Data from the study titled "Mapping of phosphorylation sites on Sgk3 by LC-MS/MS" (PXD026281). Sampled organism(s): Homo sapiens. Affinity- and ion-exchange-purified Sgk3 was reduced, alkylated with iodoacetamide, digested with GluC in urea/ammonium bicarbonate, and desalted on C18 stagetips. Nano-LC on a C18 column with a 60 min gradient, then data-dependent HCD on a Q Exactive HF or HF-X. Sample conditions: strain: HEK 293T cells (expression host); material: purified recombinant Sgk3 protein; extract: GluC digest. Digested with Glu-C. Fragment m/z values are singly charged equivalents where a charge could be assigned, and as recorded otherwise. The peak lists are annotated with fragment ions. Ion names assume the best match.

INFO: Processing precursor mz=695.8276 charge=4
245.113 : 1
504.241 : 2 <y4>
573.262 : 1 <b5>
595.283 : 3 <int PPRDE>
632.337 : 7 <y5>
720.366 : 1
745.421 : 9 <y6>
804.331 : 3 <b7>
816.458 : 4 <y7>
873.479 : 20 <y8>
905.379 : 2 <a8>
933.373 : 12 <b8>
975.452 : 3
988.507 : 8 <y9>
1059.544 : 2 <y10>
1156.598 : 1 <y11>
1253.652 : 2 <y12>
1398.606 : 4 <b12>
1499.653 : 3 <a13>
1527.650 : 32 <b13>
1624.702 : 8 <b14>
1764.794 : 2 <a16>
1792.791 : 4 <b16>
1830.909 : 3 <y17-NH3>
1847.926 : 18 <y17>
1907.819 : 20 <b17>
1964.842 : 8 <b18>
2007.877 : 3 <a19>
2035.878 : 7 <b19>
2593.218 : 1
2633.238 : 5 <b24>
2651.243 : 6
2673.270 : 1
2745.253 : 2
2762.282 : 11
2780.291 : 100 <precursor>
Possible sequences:
#1 GERTEC[Carbamidomethyl]AEPPRDEPPADGALKRAEE | 0.99
Modified residues: carbamidomethylation on C6
Formula: C113H182N36O44S
Share of listed intensity explained: 92%